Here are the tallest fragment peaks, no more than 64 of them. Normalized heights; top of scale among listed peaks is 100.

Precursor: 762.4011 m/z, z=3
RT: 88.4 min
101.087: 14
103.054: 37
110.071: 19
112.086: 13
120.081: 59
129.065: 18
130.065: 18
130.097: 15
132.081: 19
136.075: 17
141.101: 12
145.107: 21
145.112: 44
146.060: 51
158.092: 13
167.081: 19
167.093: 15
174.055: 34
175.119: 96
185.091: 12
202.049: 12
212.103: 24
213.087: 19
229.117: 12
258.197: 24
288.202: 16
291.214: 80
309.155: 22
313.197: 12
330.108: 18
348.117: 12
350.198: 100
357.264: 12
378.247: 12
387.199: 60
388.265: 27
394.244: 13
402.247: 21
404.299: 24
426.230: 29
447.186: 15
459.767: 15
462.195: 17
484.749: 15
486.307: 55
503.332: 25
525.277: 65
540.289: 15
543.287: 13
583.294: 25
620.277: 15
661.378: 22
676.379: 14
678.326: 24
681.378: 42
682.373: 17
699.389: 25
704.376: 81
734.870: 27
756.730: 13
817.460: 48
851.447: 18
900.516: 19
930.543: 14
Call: [+144.1021]-LVEW[+31.9898]IIVQC[+57.0215]GPDVGRPDR [high, 90%]
Modified residues: an iTRAQ 4-plex tag on the N-terminus, dioxidation on W4 and carbamidomethylation on C9 | Formula: C97[13C]3H161N28[15N]O30S | Theoretical neutral mass: 2284.1756 Da | Backbone bonds with an ion: 10 of 17 | Source protein: Transgelin (TAGLN, Q01995) | Protein positions: 30-47 | Organism: Homo sapiens | Measured neutral mass: 2284.181 Da | Order not shown by the fragments: V7-C9, G10-D12, V13-R15, P16-D17
Annotated peaks:
175.12 → y(1)
387.20 → y(3)
699.39 → y(6)
350.20 → y(6)^2+
484.75 → y(9)^2+
678.33 → y(12)^2+
734.87 → y(13)^2+
258.20 → b(1)
357.26 → b(2)
486.31 → b(3)
704.38 → b(4)
817.46 → b(5)
930.54 → b(6)
158.09 → y(1)-17
583.29 → y(5)-17
681.38 → y(6)-18
620.28 → y(11)-17^2+
676.38 → a(4)
756.73 → precursor-17^3+
185.09 → int. PD-28
213.09 → int. PD
229.12 → int. VE
313.20 → int. VGR
330.11 → int. EW[+31.9898]-18
348.12 → int. EW[+31.9898]
447.19 → int. VEW[+31.9898]
525.28 → int. PDVGR
112.09 → immonium R-17

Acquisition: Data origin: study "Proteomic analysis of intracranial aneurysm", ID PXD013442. Organism(s): Homo sapiens. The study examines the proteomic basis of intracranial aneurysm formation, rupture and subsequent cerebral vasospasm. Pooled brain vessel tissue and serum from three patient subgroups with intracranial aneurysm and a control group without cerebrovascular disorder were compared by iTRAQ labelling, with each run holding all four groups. The digest was prepared with trypsin. The fragmentation method was HCD, and the measurements were made on LTQ Orbitrap.